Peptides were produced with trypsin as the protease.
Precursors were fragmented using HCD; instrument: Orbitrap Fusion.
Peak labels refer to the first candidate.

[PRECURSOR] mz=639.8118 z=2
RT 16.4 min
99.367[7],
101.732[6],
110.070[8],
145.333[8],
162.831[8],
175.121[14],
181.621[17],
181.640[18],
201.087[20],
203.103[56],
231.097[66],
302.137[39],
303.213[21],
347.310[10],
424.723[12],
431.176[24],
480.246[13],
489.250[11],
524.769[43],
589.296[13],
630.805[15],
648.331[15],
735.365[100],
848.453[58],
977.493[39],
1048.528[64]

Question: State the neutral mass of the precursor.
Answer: 1277.609 Da, where the mass equals 2 times (m/z − 1.00728).

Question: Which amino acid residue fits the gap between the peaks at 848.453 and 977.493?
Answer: The interval measures 129.040 and matches glutamate (E), residue mass 129.043.

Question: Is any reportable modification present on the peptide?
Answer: Modifications to report: none.

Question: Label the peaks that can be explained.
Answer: y1 +R 175.121, y2 +K 303.213, y5 +ESE 648.331, y6 +S 735.365, y7 +L 848.453, y7^2 424.723, y8 +E 977.493, y8^2 489.250, y9 +A 1048.528, y9^2 524.769, y10^2 +E 589.296, b2 +TE 231.097, b3 +A 302.137, b4 +E 431.176, y8-H2O^2 480.246, a2 203.103, precursor-H2O^2 630.805, internal EA 201.087

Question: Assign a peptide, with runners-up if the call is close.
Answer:
- TEAELSESEKR - very high

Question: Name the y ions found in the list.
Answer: y1, y2, y5, y6, y7, y8, y9 and y10.

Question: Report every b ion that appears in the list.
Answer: b2, b3 and b4.